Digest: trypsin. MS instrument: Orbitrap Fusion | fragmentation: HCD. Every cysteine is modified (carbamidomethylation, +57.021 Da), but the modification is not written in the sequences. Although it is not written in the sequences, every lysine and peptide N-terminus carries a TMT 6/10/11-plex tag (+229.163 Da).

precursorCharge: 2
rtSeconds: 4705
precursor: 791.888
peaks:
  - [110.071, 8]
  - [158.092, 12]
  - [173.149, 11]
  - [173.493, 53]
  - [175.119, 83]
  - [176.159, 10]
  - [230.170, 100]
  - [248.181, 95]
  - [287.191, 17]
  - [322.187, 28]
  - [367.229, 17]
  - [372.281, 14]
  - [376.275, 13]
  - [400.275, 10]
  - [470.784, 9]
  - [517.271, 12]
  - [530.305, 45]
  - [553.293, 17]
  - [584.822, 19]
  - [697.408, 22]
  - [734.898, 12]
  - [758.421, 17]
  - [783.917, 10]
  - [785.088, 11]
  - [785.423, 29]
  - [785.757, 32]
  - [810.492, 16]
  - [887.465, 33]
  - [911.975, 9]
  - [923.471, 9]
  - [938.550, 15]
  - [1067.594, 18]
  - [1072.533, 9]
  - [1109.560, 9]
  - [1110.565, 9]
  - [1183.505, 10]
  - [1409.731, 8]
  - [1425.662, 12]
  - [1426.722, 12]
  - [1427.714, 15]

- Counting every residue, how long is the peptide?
  It has 11 residues.

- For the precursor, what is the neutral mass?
  With 1.00728 as the proton mass, (m/z − 1.00728) × 2 = 1581.761 Da.

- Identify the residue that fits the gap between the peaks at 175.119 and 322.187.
  gap=147.068; residue=phenylalanine (F); residue mass=147.068

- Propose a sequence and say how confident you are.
  GITQEQ[Deamidated]MNEFR (confidence 0.95)

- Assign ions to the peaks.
  158.09 (y1-NH3), 175.12 (y1), 230.17 (tag ion), 287.19 (b1), 322.19 (y2), 372.28 (a2), 400.28 (b2), 758.42 (b5), 887.47 (b6), 1183.51 (y9)

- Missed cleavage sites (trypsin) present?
  Missed sites: 0.

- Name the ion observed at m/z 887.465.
  Ion b6 is the peak at m/z 887.465: the first 6 residues (GITQEQ), charge 1+.

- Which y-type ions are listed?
  y1, y2 and y9.

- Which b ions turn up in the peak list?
  b1, b2, b5 and b6.